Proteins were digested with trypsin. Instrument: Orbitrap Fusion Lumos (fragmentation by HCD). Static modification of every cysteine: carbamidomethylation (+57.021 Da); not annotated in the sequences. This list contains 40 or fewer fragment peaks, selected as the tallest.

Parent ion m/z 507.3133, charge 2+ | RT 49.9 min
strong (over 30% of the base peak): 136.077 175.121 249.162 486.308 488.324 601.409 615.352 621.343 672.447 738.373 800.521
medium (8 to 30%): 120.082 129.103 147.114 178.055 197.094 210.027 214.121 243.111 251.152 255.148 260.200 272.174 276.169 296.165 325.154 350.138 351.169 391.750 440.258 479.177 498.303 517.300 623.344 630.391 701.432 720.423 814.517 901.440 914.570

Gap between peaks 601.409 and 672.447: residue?
The observed gap, 71.038, agrees with the residue mass of alanine (A), 71.037.

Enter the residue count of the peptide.
The peptide has 9 residues.

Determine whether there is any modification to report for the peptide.
None.

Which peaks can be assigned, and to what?
175.121 y1 +R | 488.324 y4 +SII | 601.409 y5 +I | 672.447 y6 +A | 214.121 b2 +VN | 391.750 y7-H2O^2+ | 197.094 b2-NH3 | 325.154 b3-NH3 | 498.303 prec-H2O^2+

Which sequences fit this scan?
1. VNQAISIIR: 0.99

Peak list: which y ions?
y1, y4, y5 and y6.

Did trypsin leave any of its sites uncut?
Missed sites: 0.

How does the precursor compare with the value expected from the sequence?
We calculate m/z 507.3087, so the error is +9.0 ppm.

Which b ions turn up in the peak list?
b2.